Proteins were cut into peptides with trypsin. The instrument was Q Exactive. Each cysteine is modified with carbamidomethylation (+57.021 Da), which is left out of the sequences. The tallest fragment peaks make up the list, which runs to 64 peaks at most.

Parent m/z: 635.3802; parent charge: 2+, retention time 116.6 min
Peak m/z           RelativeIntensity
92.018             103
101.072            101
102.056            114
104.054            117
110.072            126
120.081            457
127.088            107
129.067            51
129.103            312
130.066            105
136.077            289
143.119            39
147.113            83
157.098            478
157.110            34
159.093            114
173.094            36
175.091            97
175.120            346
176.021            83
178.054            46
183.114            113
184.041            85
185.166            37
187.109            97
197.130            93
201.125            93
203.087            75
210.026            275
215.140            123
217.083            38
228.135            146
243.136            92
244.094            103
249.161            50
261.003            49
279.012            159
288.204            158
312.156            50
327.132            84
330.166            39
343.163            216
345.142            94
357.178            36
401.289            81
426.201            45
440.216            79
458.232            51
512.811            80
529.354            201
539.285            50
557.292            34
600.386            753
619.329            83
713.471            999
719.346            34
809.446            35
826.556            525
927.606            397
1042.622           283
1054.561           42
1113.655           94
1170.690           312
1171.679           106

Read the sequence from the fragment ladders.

The precursor m/z of 635.3802 at charge 2+ translates to a neutral mass of 1268.746 Da.

From a start of water plus a proton (19.018), the y ions read from the C-terminal end:
y1 175.120: +156.102 = R
y2 288.204: +113.084 = L/I
y3 401.289: +113.085 = L/I
y5 600.386: +199.097 = maybe A + Q; order not shown
y6 713.471: +113.085 = L/I
y7 826.556: +113.085 = L/I
y8 927.606: +101.050 = T
y9 1042.622: +115.016 = D
y? 1170.690: +128.068 = maybe Q, or A + G; order not shown
Subtracting the last y ion from MH+: 99.06 = V

b ions, from the N-terminus, starting at a proton (1.007):
b? 157.098: +156.091 = maybe R, or G + V; order not shown
b? 228.135: +71.037 = A
b? 343.163: +115.028 = D
b? 557.292: +214.129 = maybe L/I + T; order not shown

Across the two ladders, b 157.098 to the complement of y 1170.690: 57.03 = G

These singly charged ions give only part of the sequence: VGADTLL[199.097 Da]LLR. Mass does not tell L from I, so L stands for either.

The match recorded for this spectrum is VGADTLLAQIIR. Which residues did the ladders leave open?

AQ weighs 199.096, for the gap of 199.097.
Total: 1268.745 Da calculated, 1268.746 Da from the precursor.

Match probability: 0.99
Assignments: 101.072: immonium Q, 129.067: internal GA, 129.103: a_2, 157.098: b_2, 157.110: y_1-18, 175.120: y_1, 197.130: internal TL-18, 215.140: internal TL, 217.083: internal DT, 228.135: b_3, 244.094: internal GAD, 288.204: y_2, 312.156: internal DTL-18, 330.166: internal DTL, 343.163: b_4, 345.142: internal GADT, 401.289: y_3, 426.201: b_5-18, 512.811: y_9-18(2+), 539.285: b_6-18, 557.292: b_6, 600.386: y_5, 713.471: y_6, 826.556: y_7, 927.606: y_8, 1042.622: y_9, 1170.690: y_11